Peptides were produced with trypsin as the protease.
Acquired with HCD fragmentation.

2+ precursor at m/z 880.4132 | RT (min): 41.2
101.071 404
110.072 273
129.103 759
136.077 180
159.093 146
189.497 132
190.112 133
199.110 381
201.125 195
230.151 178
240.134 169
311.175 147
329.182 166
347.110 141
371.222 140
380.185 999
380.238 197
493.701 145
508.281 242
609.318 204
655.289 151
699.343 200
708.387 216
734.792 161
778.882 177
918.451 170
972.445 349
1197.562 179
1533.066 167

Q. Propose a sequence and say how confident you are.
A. {"LSQM[+15.9949]SSTDWVTKPTY": "90%"}

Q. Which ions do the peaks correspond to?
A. 101.071: imm(Q), 136.077: imm(Y), 159.093: imm(W), 201.125: b2, 311.175: b3-H2O, 329.182: b3, 380.185: y3, 508.281: y4, 609.318: y5, 708.387: y6, 1197.562: y10

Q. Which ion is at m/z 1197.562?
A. m/z 1197.562 is assigned as y10, that is, the last 10 residues (STDWVTKPTY), charge 1+.

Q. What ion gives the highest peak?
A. The ion y3 accounts for m/z 380.185: the last 3 residues (PTY), charge 1+.

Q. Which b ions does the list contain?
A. b2 and b3.

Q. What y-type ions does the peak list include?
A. y3, y4, y5, y6 and y10.